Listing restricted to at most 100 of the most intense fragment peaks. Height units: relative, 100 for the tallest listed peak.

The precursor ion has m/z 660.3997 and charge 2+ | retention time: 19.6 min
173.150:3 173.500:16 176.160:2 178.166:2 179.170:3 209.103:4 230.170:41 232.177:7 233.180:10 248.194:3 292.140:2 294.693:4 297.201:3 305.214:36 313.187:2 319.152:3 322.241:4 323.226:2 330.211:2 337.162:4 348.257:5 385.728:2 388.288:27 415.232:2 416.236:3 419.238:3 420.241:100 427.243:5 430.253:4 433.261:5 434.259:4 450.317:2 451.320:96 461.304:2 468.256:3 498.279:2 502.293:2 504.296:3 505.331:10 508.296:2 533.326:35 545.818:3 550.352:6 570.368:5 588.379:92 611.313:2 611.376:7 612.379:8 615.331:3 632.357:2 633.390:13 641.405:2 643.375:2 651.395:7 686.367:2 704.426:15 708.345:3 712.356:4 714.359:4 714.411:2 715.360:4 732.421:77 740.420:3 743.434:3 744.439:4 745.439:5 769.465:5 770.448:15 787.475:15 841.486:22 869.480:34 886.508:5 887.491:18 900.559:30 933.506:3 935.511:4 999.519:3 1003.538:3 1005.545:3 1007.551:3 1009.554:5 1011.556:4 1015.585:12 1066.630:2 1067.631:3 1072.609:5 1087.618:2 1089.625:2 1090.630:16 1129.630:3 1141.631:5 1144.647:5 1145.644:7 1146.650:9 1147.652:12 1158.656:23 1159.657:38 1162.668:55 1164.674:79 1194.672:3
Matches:
1) (tmtpro)-DIAAGHK(tmtpro)	30%
2) (tmtpro)-DIAGAHK(tmtpro)	10%
The peaks leave doubt about the order of one residue pair.
Ions assigned (best match):
b1 420.241
y1 451.320
y2 588.379
b5 732.421
tag ion 305.214
b2 533.326
b6 869.480
y6 900.559
a6 841.486
y5 787.475
y5-NH3 770.448
a5 704.426
a2 505.331
precursor-H2O 2+ 651.395
y2-H2O 570.368
int AAGH 337.162
b5-H2O 714.411
y5-NH3 2+ 385.728
int IAAG 313.187

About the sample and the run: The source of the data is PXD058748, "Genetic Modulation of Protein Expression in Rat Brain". Taxon: Rattus norvegicus. Sample conditions: material: whole brain. Digestion protease: trypsin. The instrument was Orbitrap Fusion, and the fragmentation method was HCD.